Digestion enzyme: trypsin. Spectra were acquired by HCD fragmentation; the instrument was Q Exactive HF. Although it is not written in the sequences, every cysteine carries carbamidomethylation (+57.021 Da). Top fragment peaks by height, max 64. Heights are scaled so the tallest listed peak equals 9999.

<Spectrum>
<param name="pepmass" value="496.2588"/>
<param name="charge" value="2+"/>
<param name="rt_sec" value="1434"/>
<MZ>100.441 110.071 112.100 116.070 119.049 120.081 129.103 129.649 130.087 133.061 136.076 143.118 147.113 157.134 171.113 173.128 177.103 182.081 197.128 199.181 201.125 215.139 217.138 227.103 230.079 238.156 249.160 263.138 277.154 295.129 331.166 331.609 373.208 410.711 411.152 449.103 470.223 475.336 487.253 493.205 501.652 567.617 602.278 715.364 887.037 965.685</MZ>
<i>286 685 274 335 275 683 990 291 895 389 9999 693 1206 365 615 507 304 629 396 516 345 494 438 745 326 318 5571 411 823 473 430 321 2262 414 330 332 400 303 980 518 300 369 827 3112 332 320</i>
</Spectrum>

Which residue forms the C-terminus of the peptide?
K (lysine).

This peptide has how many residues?
It contains 8 residues.

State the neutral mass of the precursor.
M = (m/z − 1.00728) × 2 = 990.503 Da.

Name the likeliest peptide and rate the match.
YILDNPEK (99%)

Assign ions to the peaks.
y1+ (147.113) | y3+ (373.208) | y4+ (487.253) | y5+ (602.278) | y6+ (715.364) | b2+ (277.154) | y1-H2O+ (129.103) | y1-NH3+ (130.087) | y4-NH3+ (470.223) | a2+ (249.160) | internal PE (227.103) | internal DN (230.079) | Imm-Y (136.076)